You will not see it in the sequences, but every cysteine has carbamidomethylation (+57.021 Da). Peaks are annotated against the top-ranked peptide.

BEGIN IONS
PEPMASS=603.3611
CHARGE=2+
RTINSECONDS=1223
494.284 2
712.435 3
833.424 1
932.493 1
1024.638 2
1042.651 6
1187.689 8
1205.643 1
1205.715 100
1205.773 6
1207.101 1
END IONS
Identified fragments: {"494.284": "y3", "712.435": "b6", "1024.638": "b8", "833.424": "y6-17", "932.493": "y7-17", "1205.715": "precursor"}
Putative IDs:
  KKVLQDRRY	85%
Calculated monoisotopic mass: 1204.7040 Da
Mass error: +3.0 ppm
Backbone bonds with an ion: 2 of 8
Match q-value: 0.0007
Measured neutral mass: 1204.708 Da
Specificity: one end was not made by the enzyme

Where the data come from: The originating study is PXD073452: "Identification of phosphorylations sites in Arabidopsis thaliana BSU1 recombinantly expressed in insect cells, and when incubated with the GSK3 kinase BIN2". Sample organism: Arabidopsis thaliana. Peptides were generated by digestion with chymotrypsin.